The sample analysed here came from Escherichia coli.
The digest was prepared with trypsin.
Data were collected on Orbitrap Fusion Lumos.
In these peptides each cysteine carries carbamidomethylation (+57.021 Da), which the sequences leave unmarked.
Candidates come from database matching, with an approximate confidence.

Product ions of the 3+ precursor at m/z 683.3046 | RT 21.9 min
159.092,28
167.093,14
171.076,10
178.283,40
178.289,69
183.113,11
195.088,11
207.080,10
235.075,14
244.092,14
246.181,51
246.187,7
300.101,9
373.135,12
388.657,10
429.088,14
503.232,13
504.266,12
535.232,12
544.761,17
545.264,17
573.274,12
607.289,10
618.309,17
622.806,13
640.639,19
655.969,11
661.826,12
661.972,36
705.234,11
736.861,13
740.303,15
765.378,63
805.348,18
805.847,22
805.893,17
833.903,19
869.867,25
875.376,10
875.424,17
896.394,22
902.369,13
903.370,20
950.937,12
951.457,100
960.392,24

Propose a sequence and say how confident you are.
M(+15.99)SM(+15.99)GHEVVGHWFNEEVK
Confidence: high
Other candidates: none

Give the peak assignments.
159.09 = W immonium, 167.09 = int. GH-CO, 171.08 = b2-CH4SO, 195.09 = int. GH, 207.08 = a2, 235.08 = b2, 244.09 = int. NE, 246.18 = y2, 373.14 = int. NEE, 504.27 = y4, 544.76 = y8^2, 545.26 = y8^2 iso1, 573.27 = y9^2, 618.31 = y5, 622.81 = y10^2, 661.97 = p-CH4SO^3, 705.23 = b6, 736.86 = y12^2, 740.30 = b7-CH4SO, 765.38 = y6, 833.90 = y14^2, 875.38 = a8, 896.39 = b9-CH4SO, 903.37 = b8, 950.94 = y16^2, 951.46 = y7, 960.39 = b9

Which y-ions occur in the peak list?
y2, y4, y5, y6, y7, y8, y9, y10, y12, y14 and y16.